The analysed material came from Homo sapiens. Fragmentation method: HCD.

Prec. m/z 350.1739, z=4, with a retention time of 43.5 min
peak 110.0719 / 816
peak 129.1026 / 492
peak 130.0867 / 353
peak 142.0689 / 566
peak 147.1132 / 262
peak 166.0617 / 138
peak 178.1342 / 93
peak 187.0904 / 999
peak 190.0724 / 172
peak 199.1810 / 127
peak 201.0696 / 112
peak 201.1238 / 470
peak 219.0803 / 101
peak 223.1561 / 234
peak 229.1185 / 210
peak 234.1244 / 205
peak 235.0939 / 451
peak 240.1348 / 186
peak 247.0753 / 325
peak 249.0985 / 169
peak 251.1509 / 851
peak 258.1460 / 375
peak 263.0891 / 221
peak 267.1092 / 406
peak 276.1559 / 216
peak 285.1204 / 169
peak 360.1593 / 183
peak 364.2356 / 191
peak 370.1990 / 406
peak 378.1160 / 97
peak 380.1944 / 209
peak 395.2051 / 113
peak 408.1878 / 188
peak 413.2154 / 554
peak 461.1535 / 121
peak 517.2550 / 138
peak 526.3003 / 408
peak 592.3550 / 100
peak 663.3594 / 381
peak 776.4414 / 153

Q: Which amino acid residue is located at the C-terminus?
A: K, that is, lysine.

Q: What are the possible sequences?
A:
1. MMMDLLHLHEK - 99%

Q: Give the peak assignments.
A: 110.0719 (imm(H)); 129.1026 (y1-H2O); 130.0867 (y1-NH3); 147.1132 (y1); 235.0939 (a2); 258.1460 (y2-H2O); 263.0891 (b2); 276.1559 (y2); 360.1593 (internal-MDL); 364.2356 (internal-LLH); 378.1160 (internal-MMD); 380.1944 (internal-LHE); 395.2051 (y3-H2O); 413.2154 (y3); 517.2550 (internal-HLHE); 526.3003 (y4); 663.3594 (y5); 776.4414 (y6)

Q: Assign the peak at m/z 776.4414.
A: The peak at m/z 776.4414 is the ion y6, which here means the last 6 residues (LHLHEK), charge 1+.

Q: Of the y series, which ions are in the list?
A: y1, y2, y3, y4, y5 and y6.

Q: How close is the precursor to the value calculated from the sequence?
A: Calculation gives m/z 350.1739, hence an error of 0.0 ppm.